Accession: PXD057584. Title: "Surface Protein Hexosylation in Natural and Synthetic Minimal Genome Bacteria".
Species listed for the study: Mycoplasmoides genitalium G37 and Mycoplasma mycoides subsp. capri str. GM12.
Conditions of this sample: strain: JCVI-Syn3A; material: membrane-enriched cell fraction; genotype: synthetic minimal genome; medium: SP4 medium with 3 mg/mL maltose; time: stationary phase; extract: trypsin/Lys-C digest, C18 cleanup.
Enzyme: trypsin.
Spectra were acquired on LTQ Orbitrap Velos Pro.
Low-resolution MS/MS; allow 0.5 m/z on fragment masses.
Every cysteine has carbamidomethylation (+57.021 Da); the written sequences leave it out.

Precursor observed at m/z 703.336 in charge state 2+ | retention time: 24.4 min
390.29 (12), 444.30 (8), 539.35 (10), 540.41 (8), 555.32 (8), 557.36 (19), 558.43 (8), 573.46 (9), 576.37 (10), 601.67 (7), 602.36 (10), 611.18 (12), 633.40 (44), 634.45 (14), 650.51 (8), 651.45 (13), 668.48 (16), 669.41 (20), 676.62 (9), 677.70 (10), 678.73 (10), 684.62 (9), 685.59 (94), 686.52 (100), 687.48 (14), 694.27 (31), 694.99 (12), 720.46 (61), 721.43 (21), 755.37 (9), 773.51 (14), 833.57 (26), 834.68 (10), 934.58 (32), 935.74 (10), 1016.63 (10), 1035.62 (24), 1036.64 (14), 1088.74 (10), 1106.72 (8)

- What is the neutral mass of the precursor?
  (m/z − 1.00728) × 2 = 1404.657 Da.

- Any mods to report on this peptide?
  No reportable modification.

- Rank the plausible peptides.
  GQNATTLSGGESQR
Assignment confidence: firm, 99%

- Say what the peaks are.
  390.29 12 y3
444.30 8 a5
539.35 10 ?
540.41 8 ?
555.32 8 b6-H2O
557.36 19 ?
558.43 8 ?
573.46 9 b6
576.37 10 y5
601.67 7 ?
602.36 10 ?
611.18 12 y12++
633.40 44 y6
634.45 14 y6 iso1
650.51 8 ?
651.45 13 ?
668.48 16 b7-H2O
669.41 20 b7-NH3
676.62 9 ?
677.70 10 ?
678.73 10 ?
684.62 9 ?
685.59 94 ?
686.52 100 b7
687.48 14 b7 iso1
694.27 31 precursor-H2O++
694.99 12 ?
720.46 61 y7
721.43 21 y7 iso1
755.37 9 ?
773.51 14 b8
833.57 26 y8
834.68 10 y8 iso1
934.58 32 y9
935.74 10 y9 iso1
1016.63 10 b11
1035.62 24 y10
1036.64 14 y10 iso1
1088.74 10 ?
1106.72 8 y11

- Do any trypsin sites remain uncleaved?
  The peptide contains none.